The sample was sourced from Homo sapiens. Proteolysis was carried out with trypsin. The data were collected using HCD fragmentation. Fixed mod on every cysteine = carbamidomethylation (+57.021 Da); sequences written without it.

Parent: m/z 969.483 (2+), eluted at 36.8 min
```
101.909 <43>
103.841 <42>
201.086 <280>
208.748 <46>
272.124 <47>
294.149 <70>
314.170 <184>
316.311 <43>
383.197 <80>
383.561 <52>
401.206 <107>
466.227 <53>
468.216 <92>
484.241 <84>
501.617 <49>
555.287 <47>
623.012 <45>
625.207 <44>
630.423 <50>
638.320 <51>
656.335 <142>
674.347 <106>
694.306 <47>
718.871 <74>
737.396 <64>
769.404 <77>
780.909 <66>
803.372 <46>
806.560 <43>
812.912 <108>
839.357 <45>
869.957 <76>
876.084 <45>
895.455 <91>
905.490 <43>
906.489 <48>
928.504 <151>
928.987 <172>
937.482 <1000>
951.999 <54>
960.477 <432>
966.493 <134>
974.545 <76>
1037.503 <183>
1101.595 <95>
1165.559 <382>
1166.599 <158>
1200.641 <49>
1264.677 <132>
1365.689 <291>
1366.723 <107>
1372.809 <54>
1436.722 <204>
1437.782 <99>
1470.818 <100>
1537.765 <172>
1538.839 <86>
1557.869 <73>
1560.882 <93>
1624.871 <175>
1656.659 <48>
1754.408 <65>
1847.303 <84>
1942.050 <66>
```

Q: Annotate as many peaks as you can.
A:
201.086	b2+
272.124	int(AAE)
294.149	y2+
314.170	b3+
383.197	b4-H2O+
401.206	b4+
468.216	y4+
484.241	b5-H2O+
555.287	b6-H2O+
656.335	b7-H2O+
674.347	b7+
718.871	y14++
780.909	y16-CH4SO++
812.912	y16++
937.482	parent-CH4SO++
960.477	parent-H2O++
1037.503	y10+
1165.559	y11+
1200.641	y12-CH4SO+
1365.689	y13+
1436.722	y14+
1537.765	y15+

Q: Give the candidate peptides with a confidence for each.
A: EALSTATVQAAERAASSM[+15.9949]K (prob. 0.99)

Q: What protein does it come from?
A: Intermembrane lipid transfer protein VPS13C (VPS13C, Q709C8), residues 1727 to 1745.

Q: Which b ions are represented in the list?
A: b2, b3, b4 and b7.